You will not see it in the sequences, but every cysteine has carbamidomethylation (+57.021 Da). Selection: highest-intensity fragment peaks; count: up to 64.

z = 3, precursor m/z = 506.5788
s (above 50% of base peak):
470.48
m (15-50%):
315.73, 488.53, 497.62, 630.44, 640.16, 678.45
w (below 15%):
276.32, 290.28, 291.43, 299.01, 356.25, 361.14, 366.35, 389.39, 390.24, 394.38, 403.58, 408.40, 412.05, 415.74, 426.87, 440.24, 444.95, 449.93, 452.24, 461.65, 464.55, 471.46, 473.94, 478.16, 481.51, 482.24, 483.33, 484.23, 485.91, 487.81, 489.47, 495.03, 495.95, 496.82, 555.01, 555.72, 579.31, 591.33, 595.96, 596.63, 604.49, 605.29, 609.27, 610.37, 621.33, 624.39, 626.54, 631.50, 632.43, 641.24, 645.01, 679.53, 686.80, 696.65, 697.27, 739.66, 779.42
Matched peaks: 470.48 is y8(2+); 579.31 is b5; 621.33 is y5; 678.45 is y6; 679.53 is y6 13C; 779.42 is y7
Assignment: TQHVLCTGNVCTK
Assignment confidence: 98%
Modifications: only the fixed ones | Formula: C61H104N20O21S2 | Precursor error: +1.3 ppm | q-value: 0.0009

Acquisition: The peptides come from proteins digested with trypsin. Frag. method: CID. Low-resolution MS/MS; allow 0.5 m/z on fragment masses.